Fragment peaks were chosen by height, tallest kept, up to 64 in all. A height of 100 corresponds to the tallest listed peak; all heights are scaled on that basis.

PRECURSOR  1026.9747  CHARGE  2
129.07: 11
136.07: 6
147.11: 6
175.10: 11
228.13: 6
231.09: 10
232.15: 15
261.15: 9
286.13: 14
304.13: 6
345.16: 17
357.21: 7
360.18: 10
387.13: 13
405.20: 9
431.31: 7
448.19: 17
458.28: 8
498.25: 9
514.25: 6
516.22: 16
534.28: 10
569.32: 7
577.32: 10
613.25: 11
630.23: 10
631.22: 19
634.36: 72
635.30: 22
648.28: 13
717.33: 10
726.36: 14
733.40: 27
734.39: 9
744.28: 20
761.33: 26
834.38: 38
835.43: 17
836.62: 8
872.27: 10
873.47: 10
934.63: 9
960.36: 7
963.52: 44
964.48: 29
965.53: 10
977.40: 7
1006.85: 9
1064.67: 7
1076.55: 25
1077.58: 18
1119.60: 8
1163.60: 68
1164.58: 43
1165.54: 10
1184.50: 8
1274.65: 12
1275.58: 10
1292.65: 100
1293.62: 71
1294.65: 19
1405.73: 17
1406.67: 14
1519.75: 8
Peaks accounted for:
232.15,y2
345.16,y3
448.19,y4
577.32,y5
634.36,y6
733.40,y7
834.38,y8
963.52,y9
1076.55,y10
1163.60,y11
1292.65,y12
1405.73,y13
1519.75,y14
304.13,b3
405.20,b4
534.28,b5
648.28,b6
761.33,b7
977.40,b9
431.31,y4-NH3
1274.65,y12-H2O
286.13,b3-H2O
387.13,b4-H2O
516.22,b5-H2O
630.23,b6-H2O
631.22,b6-NH3
744.28,b7-NH3
872.27,b8-H2O
873.47,b8-NH3
960.36,b9-NH3
147.11,a2
175.10,b2 or y1
635.30,y6 isotope
734.39,y7 isotope
835.43,y8 isotope
964.48,y9 isotope
1077.58,y10 isotope
1164.58,y11 isotope
1293.62,y12 isotope
1406.67,y13 isotope
Leading candidate: SSETENIESLETVGECLGR
Assignment confidence: confident, 99%
PTMs: none; Elemental formula: C82H137N23O36S; Calculated mass: 2051.9317 Da; Precursor mass error: +1.5 ppm; Explained intensity: 80%; Cleavages seen: 15 of 18; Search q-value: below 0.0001; Source protein: Nestin (Nes, Q6P5H2); Precursor neutral mass: 2051.935 Da; Stretches of unproven order: S1-E3, G18-R19

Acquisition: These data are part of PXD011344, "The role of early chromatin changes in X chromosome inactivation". The specimen is from Mus musculus. Conditions of this sample: strain: TX1072 female embryonic stem cell line or derived clone; material: embryonic stem cell nuclear extract; extract: anti-FLAG immunoprecipitation, on-bead digest. Protease used: trypsin. The fragmentation method was HCD, and the measurements were made on Orbitrap Fusion. The fragment scans are low resolution (about ±0.5 m/z).